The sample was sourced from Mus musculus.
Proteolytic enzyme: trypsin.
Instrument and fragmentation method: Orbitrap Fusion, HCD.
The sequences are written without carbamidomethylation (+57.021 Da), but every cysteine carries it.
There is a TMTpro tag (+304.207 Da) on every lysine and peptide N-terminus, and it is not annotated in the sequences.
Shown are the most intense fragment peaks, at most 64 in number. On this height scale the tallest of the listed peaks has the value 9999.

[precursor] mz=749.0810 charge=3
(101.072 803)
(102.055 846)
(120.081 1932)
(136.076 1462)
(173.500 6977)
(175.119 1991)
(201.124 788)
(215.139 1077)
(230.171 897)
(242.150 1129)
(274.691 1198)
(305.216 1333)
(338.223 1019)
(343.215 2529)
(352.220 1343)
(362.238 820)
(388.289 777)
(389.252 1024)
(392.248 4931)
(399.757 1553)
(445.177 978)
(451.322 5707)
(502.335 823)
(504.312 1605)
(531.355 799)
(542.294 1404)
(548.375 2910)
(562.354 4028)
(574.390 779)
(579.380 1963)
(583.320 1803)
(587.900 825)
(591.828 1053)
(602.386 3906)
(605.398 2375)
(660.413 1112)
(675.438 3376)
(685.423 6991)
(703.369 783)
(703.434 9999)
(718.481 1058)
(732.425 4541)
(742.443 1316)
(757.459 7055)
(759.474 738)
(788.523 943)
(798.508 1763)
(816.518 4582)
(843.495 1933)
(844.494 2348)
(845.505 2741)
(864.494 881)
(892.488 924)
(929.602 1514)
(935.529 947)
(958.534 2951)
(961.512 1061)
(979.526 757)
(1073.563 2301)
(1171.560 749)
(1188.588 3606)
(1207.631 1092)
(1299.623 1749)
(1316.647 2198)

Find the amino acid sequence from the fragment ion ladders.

The precursor at m/z 749.0810, charge 3+, has a neutral mass of 2244.221 Da.

y series read C-terminus first; origin at water plus a proton (19.018):
y1 175.119: +156.101 = R
y3 389.252: +214.133 = a gap, perhaps L/I + T
y4 502.335: +113.083 = L/I
y6 660.413: +158.078 = a gap, perhaps A + S, or G + T
y7 757.459: +97.046 = P
y8 844.494: +87.035 = S
y9 958.534: +114.040 = N
y10 1073.563: +115.029 = D
y11 1188.588: +115.025 = D
y12 1316.647: +128.059 = Q
How far from the last y ion to MH+? 928.58 = a stretch of undetermined residues

For the b series, read from the N-terminus and start from a proton (1.007):
b1 392.248: +391.241 = S with the terminal +304.21
b3 602.386: +210.138 = a gap, perhaps L/I + P
b4 703.434: +101.048 = T
b5 816.518: +113.084 = L/I
b6 929.602: +113.084 = L/I

These steps get as far as S[gap 210.138]TLLQDDNSP[gap 158.078]L[gap 214.133]R, leaving the gaps open. Any L could be I.

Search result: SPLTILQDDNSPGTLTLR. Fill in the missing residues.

- PL: calculated 210.137, observed 210.138
- GT: calculated 158.069, observed 158.078
- TL: calculated 214.132, observed 214.133
The whole peptide comes to 2244.229 Da, against 2244.221 measured.

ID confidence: 99%
Peaks accounted for: 703.434 = b4, 757.459 = y7, 685.423 = b4-H2O, 392.248 = b1, 816.518 = b5, 602.386 = b3, 1188.588 = y11, 958.534 = y9, 844.494 = y8, 1073.563 = y10, 1316.647 = y12, 175.119 = y1, 798.508 = b5-H2O, 1299.623 = y12-NH3, 929.602 = b6, 305.216 = whole tag, 242.150 = internal-LQ, 660.413 = y6, 215.139 = internal-LT, 389.252 = y3, 788.523 = a5, 502.335 = y4, 101.072 = imm. Q, 574.390 = a3, 1171.560 = y11-NH3
Looks chimeric with: GSLLGCSIDITSAADSEAVTYQK/4 at m/z 749.39, with 451.322 = y1, 562.354 = b3, 579.380 = y2, 675.438 = b4, 742.443 = y3, 843.495 = y4, 892.488 = b6, 979.526 = b7, 1207.631 = b9